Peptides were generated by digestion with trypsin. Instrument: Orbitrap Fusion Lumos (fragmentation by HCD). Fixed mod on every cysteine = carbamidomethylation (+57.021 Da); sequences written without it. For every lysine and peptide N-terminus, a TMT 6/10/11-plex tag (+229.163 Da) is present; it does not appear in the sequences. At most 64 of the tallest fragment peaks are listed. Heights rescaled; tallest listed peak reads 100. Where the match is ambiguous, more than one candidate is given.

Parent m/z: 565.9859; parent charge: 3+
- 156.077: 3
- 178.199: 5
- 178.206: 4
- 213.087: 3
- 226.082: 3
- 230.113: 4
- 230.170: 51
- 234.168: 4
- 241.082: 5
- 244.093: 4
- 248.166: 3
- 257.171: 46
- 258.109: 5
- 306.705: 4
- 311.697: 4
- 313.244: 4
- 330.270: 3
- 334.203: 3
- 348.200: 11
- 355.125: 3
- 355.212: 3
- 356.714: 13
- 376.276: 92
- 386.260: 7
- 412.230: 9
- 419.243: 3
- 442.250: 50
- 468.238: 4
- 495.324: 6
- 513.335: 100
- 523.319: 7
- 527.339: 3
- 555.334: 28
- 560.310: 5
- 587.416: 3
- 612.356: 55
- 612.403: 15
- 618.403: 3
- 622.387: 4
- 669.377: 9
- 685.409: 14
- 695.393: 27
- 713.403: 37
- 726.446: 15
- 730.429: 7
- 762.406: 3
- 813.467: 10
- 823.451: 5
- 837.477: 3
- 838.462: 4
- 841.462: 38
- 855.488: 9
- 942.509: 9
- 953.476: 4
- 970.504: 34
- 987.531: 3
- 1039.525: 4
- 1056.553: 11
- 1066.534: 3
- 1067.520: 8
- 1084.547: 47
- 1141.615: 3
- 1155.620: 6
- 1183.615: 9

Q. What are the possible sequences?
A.
  PDLGTQENVHK - 0.99

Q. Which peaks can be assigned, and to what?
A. 376.276 -> y1, 513.335 -> y2, 257.171 -> y2(2+), 612.403 -> y3, 306.705 -> y3(2+), 726.446 -> y4, 855.488 -> y5, 1141.615 -> y8, 442.250 -> b2, 555.334 -> b3, 612.356 -> b4, 713.403 -> b5, 841.462 -> b6, 970.504 -> b7, 1084.547 -> b8, 1183.615 -> b9, 495.324 -> y2-H2O, 355.212 -> y4-NH3(2+), 837.477 -> y5-H2O, 838.462 -> y5-NH3, 419.243 -> y5-H2O(2+), 695.393 -> b5-H2O, 823.451 -> b6-H2O, 953.476 -> b7-NH3, 1066.534 -> b8-H2O, 1067.520 -> b8-NH3, 527.339 -> a3, 685.409 -> a5, 813.467 -> a6, 942.509 -> a7, 1056.553 -> a8, 1155.620 -> a9, 560.310 -> parent-NH3(3+), 226.082 -> internal-EN-H2O, 230.113 -> internal-TQ, 244.093 -> internal-EN, 258.109 -> internal-QE, 230.170 -> whole tag

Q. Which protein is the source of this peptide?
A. Phosphatidylinositol transfer protein alpha isoform (Pitpna, P53810), residues 118 to 128.

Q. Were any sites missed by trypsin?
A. No site was missed.